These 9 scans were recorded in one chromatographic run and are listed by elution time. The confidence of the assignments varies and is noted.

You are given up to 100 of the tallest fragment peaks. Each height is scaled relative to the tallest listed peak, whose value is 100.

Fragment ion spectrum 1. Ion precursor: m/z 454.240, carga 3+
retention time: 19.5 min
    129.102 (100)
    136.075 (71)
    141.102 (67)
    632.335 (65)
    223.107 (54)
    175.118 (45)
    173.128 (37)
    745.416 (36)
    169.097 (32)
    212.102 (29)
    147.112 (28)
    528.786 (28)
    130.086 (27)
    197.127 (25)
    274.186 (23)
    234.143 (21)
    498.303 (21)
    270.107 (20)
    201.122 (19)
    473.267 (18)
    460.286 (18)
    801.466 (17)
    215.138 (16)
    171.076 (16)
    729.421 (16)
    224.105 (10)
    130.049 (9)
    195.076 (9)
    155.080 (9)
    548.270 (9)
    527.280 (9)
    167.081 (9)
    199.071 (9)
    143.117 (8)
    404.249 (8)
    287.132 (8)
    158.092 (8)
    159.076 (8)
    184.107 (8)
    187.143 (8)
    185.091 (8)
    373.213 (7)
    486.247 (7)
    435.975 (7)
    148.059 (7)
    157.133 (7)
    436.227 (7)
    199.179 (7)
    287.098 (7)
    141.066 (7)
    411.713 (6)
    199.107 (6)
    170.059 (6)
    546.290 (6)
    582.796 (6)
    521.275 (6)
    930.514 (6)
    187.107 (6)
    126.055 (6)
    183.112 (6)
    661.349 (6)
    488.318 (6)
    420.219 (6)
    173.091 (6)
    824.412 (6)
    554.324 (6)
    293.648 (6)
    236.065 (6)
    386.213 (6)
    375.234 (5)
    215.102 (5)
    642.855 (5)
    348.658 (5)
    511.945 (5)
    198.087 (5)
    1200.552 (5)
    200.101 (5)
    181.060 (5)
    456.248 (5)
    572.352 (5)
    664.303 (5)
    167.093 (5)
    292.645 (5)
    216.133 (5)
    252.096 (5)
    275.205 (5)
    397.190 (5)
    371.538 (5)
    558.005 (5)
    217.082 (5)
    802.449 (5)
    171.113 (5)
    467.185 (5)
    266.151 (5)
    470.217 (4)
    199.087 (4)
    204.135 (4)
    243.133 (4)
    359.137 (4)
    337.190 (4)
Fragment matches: 129.102 = y1-H2O+, 632.335 = y6+, 745.416 = y7+, 147.112 = y1+, 528.786 = y10-NH3++, 130.086 = y1-NH3+, 270.107 = b3-H2O+, 473.267 = y9++, 460.286 = y5+, 199.071 = b2-H2O+, 287.132 = internal SAQ, 373.213 = y7++, 287.098 = internal D[Carbamidomethyl]GG, 275.205 = y2+, 217.082 = b2+
Suggested sequence: ESAQSIID[Carbamidomethyl]GGAKK (0.75)

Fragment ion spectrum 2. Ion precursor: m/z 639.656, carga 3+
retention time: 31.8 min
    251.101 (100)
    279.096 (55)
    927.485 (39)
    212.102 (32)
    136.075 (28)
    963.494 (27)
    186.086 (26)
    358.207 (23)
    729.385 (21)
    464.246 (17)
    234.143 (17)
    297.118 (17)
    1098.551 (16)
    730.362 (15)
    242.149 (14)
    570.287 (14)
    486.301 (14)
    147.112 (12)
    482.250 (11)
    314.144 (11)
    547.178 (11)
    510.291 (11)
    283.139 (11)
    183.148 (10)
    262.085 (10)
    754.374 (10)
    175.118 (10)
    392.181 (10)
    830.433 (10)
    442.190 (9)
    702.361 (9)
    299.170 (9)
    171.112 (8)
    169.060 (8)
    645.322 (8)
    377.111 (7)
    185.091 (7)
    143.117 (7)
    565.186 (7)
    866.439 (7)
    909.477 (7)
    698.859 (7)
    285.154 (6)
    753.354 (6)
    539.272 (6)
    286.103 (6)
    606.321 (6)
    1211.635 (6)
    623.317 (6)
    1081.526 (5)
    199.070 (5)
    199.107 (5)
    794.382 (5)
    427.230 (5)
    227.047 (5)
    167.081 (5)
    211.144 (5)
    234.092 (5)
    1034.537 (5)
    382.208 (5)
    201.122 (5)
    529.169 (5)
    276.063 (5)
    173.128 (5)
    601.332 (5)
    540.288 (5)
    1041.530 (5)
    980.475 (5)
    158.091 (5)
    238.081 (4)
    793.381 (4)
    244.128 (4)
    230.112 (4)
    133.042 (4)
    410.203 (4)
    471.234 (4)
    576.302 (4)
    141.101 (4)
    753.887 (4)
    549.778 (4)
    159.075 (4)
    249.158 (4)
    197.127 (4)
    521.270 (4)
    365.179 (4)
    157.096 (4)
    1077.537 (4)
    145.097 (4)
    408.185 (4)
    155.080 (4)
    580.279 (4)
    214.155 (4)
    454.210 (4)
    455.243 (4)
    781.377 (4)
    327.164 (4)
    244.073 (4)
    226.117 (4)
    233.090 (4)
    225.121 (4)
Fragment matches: 251.101 = a2+, 279.096 = b2+, 927.485 = y9+, 212.102 = internal NP, 136.075 = imm(Y), 186.086 = internal QG, 358.207 = y3+, 729.385 = y7+, 464.246 = y9++, 1098.551 = y11+, 242.149 = internal LQ, 570.287 = internal PTGADK, 486.301 = y4+, 147.112 = y1+, 314.144 = internal QGQ, 754.374 = y15-NH3++, 392.181 = b3+, 830.433 = y8+, 442.190 = internal PTGAD, 299.170 = internal LQG, 171.112 = internal IG, 143.117 = internal IG-CO, 909.477 = y9-H2O+, 698.859 = y14++, 285.154 = internal IGN, 606.321 = y12++, 1211.635 = y12+, 1081.526 = y11-NH3+, 199.107 = internal PT, 427.230 = internal LQGQ, 382.208 = internal IGNP, 601.332 = y5+, 1041.530 = y10+, 158.091 = internal QG-CO, 244.128 = y2-NH3+, 230.112 = internal TGA, 753.887 = y15-H2O++, 549.778 = y11++, 159.075 = internal TG, 521.270 = y10++, 214.155 = internal LQ-CO, 455.243 = y9-H2O++, 327.164 = internal PTGA
Suggested sequence: DYLQGQIGNPTGADKPNK at M+1 (0.99)
Intensity explained: 61%

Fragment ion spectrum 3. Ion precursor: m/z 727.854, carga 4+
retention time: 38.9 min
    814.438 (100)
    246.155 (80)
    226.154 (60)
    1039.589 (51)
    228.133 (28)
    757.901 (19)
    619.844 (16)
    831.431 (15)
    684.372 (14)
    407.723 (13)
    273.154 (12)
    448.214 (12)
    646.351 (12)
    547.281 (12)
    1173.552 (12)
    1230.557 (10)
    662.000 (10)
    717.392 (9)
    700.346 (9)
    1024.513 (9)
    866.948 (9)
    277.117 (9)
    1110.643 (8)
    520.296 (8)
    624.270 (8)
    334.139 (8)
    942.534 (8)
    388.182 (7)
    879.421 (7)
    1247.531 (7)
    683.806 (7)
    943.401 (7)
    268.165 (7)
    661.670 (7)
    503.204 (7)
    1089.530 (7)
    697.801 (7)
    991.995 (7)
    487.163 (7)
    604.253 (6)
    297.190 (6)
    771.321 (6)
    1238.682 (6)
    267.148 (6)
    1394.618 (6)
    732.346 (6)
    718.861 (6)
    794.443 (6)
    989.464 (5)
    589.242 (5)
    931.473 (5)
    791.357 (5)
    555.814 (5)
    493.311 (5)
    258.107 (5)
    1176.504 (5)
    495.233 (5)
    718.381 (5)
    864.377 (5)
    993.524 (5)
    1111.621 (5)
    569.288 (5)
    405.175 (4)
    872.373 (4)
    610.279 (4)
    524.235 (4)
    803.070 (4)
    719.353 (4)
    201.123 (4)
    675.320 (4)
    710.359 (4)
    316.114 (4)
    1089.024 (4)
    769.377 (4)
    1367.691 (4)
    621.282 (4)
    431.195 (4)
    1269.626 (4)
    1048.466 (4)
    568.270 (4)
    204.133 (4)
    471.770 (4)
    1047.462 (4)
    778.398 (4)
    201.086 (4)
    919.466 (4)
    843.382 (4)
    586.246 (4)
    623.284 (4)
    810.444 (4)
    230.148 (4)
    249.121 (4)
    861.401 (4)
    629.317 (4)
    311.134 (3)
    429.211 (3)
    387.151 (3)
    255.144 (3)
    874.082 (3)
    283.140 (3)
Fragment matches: 814.438 = y8+, 246.155 = y2+, 226.154 = internal PK, 1039.589 = y10+, 757.901 = y15++, 619.844 = y13++, 831.431 = y16++, 684.372 = y14++, 407.723 = y8++, 273.154 = b2+, 448.214 = y4+, 646.351 = y6+, 547.281 = y5+, 717.392 = y7+, 1024.513 = y20++, 866.948 = y17++, 277.117 = internal FE, 1110.643 = y11+, 520.296 = y10++, 624.270 = b11++, 334.139 = internal FEG, 942.534 = y9+, 388.182 = b3+, 879.421 = y25+++, 1247.531 = b11+, 268.165 = internal PAV, 503.204 = b4+, 1089.530 = y21++ iso1, 697.801 = b12++, 604.253 = b5+, 297.190 = internal APK, 1238.682 = y13+, 1394.618 = b12+, 732.346 = b6+, 931.473 = y18++, 555.814 = y11++, 493.311 = internal PKPAV, 258.107 = internal EGA, 1176.504 = b10+, 864.377 = b15++, 569.288 = internal PAVVSD, 405.175 = internal FEGA, 524.235 = b9++, 316.114 = internal EGE, 1089.024 = y21++, 431.195 = b7++, 1048.466 = b9+ iso1, 471.770 = y9++, 1047.462 = b9+, 201.086 = internal EA, 843.382 = b7-H2O+, 586.246 = b5-H2O+, 230.148 = internal TK, 249.121 = internal FE-CO, 861.401 = b7+, 629.317 = y6-NH3+, 387.151 = internal GEEA, 255.144 = b2-H2O+
Suggested sequence: [Carbamidomethyl]-SKDDTKEGEEAFFEGAAPKPAVVSDAR (0.65) / SK[Carbamidomethyl]DDTKEGEEAFFEGAAPKPAVVSDAR (0.05)
The site of the modification is ambiguous.

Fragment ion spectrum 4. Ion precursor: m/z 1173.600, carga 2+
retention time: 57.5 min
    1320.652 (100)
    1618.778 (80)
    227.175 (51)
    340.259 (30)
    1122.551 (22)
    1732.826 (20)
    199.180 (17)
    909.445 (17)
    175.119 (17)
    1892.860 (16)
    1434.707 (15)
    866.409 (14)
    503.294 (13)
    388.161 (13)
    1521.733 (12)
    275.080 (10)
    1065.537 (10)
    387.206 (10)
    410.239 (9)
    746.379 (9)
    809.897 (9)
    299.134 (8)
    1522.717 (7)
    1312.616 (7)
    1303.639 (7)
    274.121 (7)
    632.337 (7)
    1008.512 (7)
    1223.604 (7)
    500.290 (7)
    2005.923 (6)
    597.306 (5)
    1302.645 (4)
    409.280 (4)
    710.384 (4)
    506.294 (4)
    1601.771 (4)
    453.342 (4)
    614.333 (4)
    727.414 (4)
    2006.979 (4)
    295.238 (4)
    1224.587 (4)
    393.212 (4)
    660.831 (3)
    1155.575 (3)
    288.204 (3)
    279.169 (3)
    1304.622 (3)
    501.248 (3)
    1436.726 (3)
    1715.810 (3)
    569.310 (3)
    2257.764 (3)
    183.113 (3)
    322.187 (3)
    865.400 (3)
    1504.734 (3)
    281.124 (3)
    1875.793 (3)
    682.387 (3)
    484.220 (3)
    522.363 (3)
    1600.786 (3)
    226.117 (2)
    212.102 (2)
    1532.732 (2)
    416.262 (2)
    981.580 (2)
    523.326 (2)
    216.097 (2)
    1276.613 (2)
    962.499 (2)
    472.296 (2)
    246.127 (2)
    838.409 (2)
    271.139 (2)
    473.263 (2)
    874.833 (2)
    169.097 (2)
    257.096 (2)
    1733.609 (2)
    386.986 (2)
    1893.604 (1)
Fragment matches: 1320.652 = y12+, 1618.778 = y15+, 227.175 = b2+, 340.259 = b3+, 1122.551 = y10+, 1732.826 = y16+, 199.180 = a2+, 909.445 = y7+, 175.119 = y1+, 1892.860 = y17+, 1434.707 = y13+, 503.294 = y4+, 1521.733 = y14+, 275.080 = internal C[Carbamidomethyl]N, 1065.537 = y9+, 387.206 = internal ILC[Carbamidomethyl], 746.379 = y6+, 809.897 = y15++, 299.134 = internal NPS, 1303.639 = y12-NH3+, 274.121 = internal LC[Carbamidomethyl], 632.337 = y5+, 1008.512 = y8+, 1223.604 = y11+, 500.290 = internal LILC[Carbamidomethyl], 2005.923 = y18+, 1302.645 = y12-H2O+, 710.384 = b6-NH3+, 1601.771 = y15-NH3+, 453.342 = b4+, 614.333 = y5-H2O+, 727.414 = b6+, 660.831 = y12++, 288.204 = y2+, 501.248 = internal ILC[Carbamidomethyl]N, 1715.810 = y16-NH3+, 281.124 = internal NPS-H2O, 1600.786 = y15-H2O+, 212.102 = internal NP, 416.262 = y3+, 216.097 = internal SQ, 246.127 = internal LC[Carbamidomethyl]-CO
Suggested sequence: LLILC[Carbamidomethyl]NPSNPTGGVYNESQLR at M+1 (0.99)
Intensity explained: 79%

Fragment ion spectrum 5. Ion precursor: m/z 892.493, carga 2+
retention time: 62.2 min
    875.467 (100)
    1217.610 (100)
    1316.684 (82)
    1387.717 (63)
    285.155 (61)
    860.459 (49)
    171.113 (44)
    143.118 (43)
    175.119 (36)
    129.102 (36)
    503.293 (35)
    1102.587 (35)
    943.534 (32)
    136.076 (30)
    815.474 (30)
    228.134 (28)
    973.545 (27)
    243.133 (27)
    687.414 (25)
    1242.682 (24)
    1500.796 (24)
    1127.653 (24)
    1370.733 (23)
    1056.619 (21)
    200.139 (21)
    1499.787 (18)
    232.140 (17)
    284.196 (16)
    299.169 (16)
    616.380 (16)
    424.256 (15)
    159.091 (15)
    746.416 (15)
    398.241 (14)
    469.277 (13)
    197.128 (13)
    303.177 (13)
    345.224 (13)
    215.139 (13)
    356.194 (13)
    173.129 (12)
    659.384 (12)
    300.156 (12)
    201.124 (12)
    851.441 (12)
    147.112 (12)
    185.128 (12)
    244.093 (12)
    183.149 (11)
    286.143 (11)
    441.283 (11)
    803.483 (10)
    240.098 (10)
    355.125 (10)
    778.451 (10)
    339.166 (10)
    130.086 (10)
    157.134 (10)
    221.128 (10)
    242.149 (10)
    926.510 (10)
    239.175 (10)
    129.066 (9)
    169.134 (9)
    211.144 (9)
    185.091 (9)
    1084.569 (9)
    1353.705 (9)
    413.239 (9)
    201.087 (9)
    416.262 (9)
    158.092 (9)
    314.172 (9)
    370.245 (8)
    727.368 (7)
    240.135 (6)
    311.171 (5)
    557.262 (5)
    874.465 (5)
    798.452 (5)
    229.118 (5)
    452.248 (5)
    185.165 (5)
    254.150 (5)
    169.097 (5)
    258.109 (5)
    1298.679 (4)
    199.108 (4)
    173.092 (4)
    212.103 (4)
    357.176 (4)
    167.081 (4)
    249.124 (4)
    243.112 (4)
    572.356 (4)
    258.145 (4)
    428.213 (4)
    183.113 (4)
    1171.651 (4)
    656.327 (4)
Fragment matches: 171.113 = b2+, 143.118 = a2+, 175.119 = y1+, 503.293 = y4+, 943.534 = y8+, 815.474 = y7+, 687.414 = y6+, 1242.682 = y11+, 1500.796 = y13+ iso1, 1127.653 = y10+, 1370.733 = y12+, 1056.619 = y9+, 1499.787 = y13+, 284.196 = b3+, 616.380 = y5+, 303.177 = y2+, 300.156 = internal DAL, 926.510 = y8-NH3+, 1353.705 = y12-NH3+, 413.239 = b4+, 416.262 = y3+, 158.092 = y1-NH3+, 314.172 = internal AIE, 727.368 = b7+, 798.452 = y7-NH3+, 428.213 = internal QDAL, 656.327 = b6+
Suggested sequence: VAIEQDALQQALSLQR at M+1 (0.99)
Intensity explained: 30%

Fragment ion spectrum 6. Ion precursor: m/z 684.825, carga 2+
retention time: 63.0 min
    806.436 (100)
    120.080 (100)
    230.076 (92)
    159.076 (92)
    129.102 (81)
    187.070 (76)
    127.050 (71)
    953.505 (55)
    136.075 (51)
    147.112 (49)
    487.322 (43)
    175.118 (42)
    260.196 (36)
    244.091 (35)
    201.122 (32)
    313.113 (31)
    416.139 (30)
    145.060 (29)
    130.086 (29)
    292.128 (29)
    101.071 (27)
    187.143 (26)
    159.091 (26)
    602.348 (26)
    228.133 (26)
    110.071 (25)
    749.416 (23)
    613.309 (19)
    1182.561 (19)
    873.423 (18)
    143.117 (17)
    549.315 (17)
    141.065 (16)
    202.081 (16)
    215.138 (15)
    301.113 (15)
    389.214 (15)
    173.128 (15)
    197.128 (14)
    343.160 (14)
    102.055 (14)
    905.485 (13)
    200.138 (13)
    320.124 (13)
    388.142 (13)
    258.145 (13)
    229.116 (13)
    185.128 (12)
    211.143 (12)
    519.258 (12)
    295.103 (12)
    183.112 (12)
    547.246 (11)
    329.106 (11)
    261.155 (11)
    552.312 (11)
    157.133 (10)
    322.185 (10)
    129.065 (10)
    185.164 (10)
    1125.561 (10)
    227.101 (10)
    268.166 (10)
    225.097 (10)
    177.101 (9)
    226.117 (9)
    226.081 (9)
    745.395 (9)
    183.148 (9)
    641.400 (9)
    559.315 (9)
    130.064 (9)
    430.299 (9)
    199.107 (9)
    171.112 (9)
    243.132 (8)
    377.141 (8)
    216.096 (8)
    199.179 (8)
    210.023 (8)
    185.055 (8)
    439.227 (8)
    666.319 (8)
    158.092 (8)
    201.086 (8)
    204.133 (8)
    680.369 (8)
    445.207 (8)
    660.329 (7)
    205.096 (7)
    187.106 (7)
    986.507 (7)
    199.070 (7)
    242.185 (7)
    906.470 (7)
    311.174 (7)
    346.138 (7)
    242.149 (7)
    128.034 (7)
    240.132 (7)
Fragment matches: 806.436 = y8+, 120.080 = imm(F), 230.076 = internal DGG, 159.076 = a2+, 129.102 = y1-H2O+, 187.070 = b2+, 953.505 = y9+, 147.112 = y1+, 487.322 = y5+, 260.196 = y2+, 244.091 = b3+, 416.139 = b4+, 130.086 = y1-NH3+, 602.348 = y6+, 228.133 = internal GGL, 749.416 = y7+, 301.113 = internal AGD[Carbamidomethyl], 343.160 = internal DGGL, 320.124 = internal GFD, 388.142 = a4+, 1125.561 = y10+, 226.081 = b3-H2O+, 430.299 = y4+, 377.141 = internal GD[Carbamidomethyl]F, 216.096 = a3+, 242.185 = y2-H2O+
Suggested sequence: DAGD[Carbamidomethyl]FGFDGGLLK (0.50) / [Carbamidomethyl]-DAGDFGFDGGLLK (0.15) / D[Carbamidomethyl]AGDFGFDGGLLK (0.05)
The site of the modification is ambiguous.

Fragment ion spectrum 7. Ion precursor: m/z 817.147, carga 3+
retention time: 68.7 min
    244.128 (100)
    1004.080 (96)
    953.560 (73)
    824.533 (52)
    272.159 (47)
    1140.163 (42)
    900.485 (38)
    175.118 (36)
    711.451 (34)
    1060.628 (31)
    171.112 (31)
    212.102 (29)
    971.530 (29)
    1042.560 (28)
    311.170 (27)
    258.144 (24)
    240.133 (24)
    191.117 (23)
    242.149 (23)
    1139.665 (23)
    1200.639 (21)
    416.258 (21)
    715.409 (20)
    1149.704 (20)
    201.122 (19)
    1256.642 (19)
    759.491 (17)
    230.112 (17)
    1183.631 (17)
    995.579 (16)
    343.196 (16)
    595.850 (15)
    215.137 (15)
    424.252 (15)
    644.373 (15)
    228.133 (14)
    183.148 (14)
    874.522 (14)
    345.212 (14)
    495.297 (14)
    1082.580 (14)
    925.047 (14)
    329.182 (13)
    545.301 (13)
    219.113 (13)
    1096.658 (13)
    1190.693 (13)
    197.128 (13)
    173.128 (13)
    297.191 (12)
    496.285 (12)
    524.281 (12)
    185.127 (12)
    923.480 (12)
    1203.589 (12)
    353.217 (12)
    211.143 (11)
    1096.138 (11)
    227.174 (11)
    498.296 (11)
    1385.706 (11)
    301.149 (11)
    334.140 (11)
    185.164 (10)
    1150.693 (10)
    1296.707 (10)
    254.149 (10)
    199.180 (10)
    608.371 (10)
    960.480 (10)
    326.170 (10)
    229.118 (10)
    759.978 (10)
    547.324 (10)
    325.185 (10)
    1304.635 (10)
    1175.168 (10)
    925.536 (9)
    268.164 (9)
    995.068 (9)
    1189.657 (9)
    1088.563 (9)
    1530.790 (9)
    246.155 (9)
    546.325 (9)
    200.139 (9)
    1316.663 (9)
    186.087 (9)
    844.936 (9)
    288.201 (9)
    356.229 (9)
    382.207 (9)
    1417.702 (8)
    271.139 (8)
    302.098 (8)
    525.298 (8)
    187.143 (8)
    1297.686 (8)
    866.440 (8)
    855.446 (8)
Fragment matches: 1004.080 = y18++, 953.560 = y17++, 824.533 = y7+, 272.159 = internal SAL, 1140.163 = y21++ iso1, 175.118 = y1+, 711.451 = y6+, 1060.628 = y19++, 171.112 = b2+, 212.102 = internal ASA-H2O, 311.170 = b4-H2O+, 258.144 = b3+, 240.133 = b3-H2O+, 1139.665 = y21++, 1200.639 = b12+, 416.258 = y3+, 1149.704 = y10+, 759.491 = y13++, 230.112 = internal ASA, 1183.631 = b12-NH3+, 995.579 = y18-NH3++, 343.196 = internal ASAL, 424.252 = b5-H2O+, 874.522 = y15++, 925.047 = y16++, 329.182 = b4+, 1096.138 = y20++, 498.296 = y4-NH3+, 254.149 = internal SAL-H2O, 326.170 = internal PID, 1175.168 = y22++, 995.068 = y18-H2O++, 288.201 = y2+, 356.229 = y6++, 525.298 = b6-H2O+
Suggested sequence: VASALTGTTELRVPIDIPVVQIR at M+1 (0.99)
Intensity explained: 49%

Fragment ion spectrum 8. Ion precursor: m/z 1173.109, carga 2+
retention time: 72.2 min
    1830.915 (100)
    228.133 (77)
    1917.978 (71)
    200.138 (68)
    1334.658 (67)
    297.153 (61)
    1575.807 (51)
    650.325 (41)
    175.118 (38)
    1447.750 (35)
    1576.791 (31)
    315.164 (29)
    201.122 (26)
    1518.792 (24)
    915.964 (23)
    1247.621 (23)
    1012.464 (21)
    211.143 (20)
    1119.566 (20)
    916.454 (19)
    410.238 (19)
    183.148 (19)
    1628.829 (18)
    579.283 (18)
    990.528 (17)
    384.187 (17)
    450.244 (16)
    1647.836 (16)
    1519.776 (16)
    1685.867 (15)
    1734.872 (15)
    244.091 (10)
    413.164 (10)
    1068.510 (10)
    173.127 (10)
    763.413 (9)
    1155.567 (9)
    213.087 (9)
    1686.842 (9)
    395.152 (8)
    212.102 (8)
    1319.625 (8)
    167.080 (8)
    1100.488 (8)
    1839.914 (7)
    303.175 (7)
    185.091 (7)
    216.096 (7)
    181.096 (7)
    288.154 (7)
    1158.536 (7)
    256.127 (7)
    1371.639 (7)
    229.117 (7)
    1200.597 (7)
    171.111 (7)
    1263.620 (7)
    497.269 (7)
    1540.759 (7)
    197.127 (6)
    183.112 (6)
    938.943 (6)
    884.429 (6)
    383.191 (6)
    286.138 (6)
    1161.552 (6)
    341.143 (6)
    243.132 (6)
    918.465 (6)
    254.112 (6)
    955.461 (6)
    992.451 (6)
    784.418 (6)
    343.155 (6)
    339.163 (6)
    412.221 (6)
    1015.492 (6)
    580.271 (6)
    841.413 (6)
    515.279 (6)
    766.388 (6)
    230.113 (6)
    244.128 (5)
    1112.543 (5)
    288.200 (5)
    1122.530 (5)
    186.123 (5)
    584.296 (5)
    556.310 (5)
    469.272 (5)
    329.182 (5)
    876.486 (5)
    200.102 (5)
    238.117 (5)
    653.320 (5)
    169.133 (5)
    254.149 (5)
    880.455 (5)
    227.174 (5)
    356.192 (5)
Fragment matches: nothing assigned
Suggested sequence: unknown

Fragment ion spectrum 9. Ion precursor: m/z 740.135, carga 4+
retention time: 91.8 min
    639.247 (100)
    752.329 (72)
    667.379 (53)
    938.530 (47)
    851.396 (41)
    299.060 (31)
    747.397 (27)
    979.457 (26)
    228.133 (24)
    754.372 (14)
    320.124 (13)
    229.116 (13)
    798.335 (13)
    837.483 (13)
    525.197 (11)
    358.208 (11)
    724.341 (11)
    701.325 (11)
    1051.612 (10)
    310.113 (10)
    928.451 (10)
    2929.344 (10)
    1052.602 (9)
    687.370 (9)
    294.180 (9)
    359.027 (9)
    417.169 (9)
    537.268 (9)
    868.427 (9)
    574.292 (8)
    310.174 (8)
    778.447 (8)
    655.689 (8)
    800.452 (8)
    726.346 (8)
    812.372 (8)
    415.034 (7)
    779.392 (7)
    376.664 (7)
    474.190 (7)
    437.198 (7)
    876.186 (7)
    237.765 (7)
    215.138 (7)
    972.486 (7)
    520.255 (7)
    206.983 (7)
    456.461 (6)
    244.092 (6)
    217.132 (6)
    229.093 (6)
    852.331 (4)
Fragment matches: 639.247 = b5+, 752.329 = b6+, 667.379 = y5+, 938.530 = y8+, 851.396 = b7+, 979.457 = b8+, 228.133 = internal NL, 320.124 = b5++, 837.483 = y7+, 525.197 = b4+, 358.208 = internal LPF, 1051.612 = y9+, 310.113 = b2+, 310.174 = y2+, 376.664 = b6++, 215.138 = internal IT, 229.093 = internal NN
Suggested sequence: [Carbamidomethyl]-HDSQNLVQPGFDGLNNLITGLPFLYK (0.30) / H[Carbamidomethyl]DSQNLVQPGFDGLNNLITGLPFLYK (0.05)
The site of the modification is ambiguous.

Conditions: This sample is of Phaeodactylum tricornutum origin. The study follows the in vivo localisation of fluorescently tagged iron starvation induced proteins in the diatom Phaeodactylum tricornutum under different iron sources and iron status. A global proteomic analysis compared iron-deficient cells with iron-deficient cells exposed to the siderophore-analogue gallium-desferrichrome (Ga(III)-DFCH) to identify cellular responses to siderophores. Recorded for this sample: material: cells. Digestion enzyme: trypsin. Instrument | Q Exactive Plus.